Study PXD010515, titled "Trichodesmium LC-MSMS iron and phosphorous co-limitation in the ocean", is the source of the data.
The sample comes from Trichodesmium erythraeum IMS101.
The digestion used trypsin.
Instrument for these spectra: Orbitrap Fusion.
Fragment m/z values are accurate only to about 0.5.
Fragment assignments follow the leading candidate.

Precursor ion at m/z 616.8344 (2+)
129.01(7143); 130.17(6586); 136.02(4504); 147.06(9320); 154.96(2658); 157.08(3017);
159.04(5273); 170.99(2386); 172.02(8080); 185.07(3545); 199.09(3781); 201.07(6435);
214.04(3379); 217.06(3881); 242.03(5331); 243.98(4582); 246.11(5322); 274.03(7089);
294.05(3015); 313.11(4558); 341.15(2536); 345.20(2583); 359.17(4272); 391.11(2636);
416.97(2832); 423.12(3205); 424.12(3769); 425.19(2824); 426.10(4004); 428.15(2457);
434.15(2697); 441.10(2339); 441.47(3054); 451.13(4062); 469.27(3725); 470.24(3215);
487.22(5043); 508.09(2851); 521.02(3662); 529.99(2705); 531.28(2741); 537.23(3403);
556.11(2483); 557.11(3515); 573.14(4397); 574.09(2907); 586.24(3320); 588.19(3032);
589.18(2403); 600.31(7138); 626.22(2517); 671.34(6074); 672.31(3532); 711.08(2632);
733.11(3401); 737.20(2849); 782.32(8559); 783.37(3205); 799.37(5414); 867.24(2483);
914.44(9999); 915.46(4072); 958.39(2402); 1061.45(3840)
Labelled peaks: 147.06 = y1 +K | 246.11 = y2 +V | 359.17 = y3 +I | 487.22 = y4 +Q | 600.31 = y5 +L | 671.34 = y6 +A | 799.37 = y7 +Q | 914.44 = y8 +D | 1061.45 = y9 +F | 531.28 = y9(2+) | 588.19 = y10(2+) +N | 172.02 = b2 +GN | 434.15 = b4 +FD | 129.01 = y1-18 | 341.15 = y3-18 | 469.27 = y4-18 | 154.96 = b2-17 | 416.97 = b4-17 | 915.46 = y8 iso1
Peptide call: GNFDQALQIVK
Conf.: firm
Alternatives: none in contention
Formula: C55H89N15O17
Calculated mass: 1231.6561 Da
Error: -1.5 ppm
Share of listed intensity explained: 37%
From protein: Threonine synthase (Tery_0140, Q11A39)
Position in protein: 152-162
Protein's organism: Trichodesmium erythraeum
Order taken from the database: none